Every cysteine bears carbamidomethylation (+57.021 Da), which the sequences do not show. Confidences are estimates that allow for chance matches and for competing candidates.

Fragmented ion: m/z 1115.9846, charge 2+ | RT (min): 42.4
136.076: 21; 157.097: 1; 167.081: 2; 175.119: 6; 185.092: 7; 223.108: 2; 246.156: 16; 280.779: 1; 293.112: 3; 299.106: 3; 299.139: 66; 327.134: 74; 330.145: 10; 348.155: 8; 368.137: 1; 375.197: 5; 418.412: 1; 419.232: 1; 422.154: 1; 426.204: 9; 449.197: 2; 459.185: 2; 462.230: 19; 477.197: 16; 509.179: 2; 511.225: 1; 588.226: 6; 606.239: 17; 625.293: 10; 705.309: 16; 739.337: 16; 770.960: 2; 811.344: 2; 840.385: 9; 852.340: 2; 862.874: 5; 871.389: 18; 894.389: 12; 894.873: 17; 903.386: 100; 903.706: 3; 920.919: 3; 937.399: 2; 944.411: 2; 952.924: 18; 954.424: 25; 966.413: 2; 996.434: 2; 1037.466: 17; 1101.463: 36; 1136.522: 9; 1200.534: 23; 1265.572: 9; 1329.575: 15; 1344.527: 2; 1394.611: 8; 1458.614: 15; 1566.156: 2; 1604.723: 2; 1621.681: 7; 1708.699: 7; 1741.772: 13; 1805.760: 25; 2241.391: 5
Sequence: YYVPSYEEVM[+15.9949]NTNYSEAR
ID confidence: very high
Other contenders: none close
Mods: oxidation on M10
Molecular formula: C98H139N23O35S
Theoretical neutral mass: 2229.9525 Da
Explained intensity: 92%
Source protein: Transmembrane protein 51 (TMEM51, Q9NW97)
Location: 129-146
Species: Homo sapiens
Order not fixed by the main ion series: none
Marked peaks:
m/z 136.076: imm. Y
m/z 157.097: internal PS-CO
m/z 167.081: internal PS-H2O
m/z 175.119: y_1
m/z 185.092: internal PS
m/z 246.156: y_2
m/z 293.112: internal YE
m/z 299.139: a_2
m/z 327.134: b_2
m/z 330.145: internal PSY-H2O
m/z 348.155: internal PSY
m/z 375.197: y_3
m/z 422.154: internal YEE
m/z 426.204: b_3
m/z 462.230: y_4
m/z 477.197: internal PSYE
m/z 606.239: internal PSYEE
m/z 625.293: y_5
m/z 705.309: internal PSYEEV
m/z 739.337: y_6
m/z 811.344: y_13(2+)
m/z 840.385: y_7
m/z 871.389: y_15-CH4SO(2+)
m/z 894.389: y_15-H2O(2+)
m/z 894.873: y_15-NH3(2+)
m/z 903.386: y_15(2+)
m/z 920.919: y_16-CH4SO(2+)
m/z 937.399: y_8-NH3
m/z 944.411: y_16-NH3(2+)
m/z 952.924: y_16(2+)
m/z 954.424: y_8
m/z 1037.466: y_9-CH4SO
m/z 1101.463: y_9
m/z 1200.534: y_10
m/z 1265.572: y_11-CH4SO
m/z 1329.575: y_11
m/z 1394.611: y_12-CH4SO
m/z 1458.614: y_12
m/z 1621.681: y_13
m/z 1708.699: y_14
m/z 1741.772: y_15-CH4SO
m/z 1805.760: y_15

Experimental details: The sample was prepared from Homo sapiens. Protease used: trypsin. Fragmentation: HCD.